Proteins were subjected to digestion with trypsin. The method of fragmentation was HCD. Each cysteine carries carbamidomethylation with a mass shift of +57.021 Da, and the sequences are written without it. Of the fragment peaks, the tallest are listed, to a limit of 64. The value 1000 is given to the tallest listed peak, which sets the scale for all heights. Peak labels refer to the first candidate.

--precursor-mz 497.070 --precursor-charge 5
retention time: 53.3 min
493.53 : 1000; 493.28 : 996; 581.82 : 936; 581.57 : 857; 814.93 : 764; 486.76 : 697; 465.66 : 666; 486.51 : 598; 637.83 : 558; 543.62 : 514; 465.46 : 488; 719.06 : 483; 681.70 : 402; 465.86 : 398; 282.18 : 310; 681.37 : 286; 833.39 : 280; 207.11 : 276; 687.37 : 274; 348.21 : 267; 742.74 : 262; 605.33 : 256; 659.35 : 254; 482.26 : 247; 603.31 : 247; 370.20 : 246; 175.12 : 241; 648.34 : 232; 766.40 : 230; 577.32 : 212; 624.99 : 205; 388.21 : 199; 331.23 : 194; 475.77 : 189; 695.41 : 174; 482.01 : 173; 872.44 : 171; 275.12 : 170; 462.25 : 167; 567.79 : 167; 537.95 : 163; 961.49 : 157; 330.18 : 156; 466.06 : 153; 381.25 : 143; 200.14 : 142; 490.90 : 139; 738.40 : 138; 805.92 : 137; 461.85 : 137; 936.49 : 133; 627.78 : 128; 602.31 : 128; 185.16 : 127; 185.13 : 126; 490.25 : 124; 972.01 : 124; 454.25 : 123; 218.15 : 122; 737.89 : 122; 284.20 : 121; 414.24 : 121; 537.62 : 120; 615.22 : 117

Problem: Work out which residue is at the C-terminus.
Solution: Lysine, symbol K.

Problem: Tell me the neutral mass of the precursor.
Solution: 2480.314 Da, found by subtracting 1.00728 from the m/z and multiplying the difference by 5.

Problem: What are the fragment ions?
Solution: [(200.14, "y2-H2O"), (218.15, "y2"), (282.18, "int PAL"), (284.20, "int ALV"), (331.23, "y3"), (381.25, "int PALV"), (414.24, "int VAKD"), (465.46, "y22 5+"), (465.66, "y22 5+ M+1"), (465.86, "y22 5+ M+2"), (466.06, "y22 5+ M+3"), (475.77, "b10 2+"), (543.62, "y15 3+"), (602.31, "y10 2+"), (637.83, "y11 2+"), (648.34, "y18 3+"), (681.37, "y19 3+"), (681.70, "y19 3+ M+1"), (687.37, "y12 2+"), (719.06, "y20 3+"), (737.89, "y13 2+"), (738.40, "y13 2+ M+1"), (742.74, "y21 3+"), (766.40, "y14 2+"), (805.92, "y15-H2O 2+"), (814.93, "y15 2+"), (833.39, "y7"), (872.44, "y16 2+"), (936.49, "y17 2+"), (961.49, "y8"), (972.01, "y18 2+")]

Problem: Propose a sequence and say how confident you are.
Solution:
1) ASPALVAKDPGTVANKKEEEDLAK (prob. 0.99)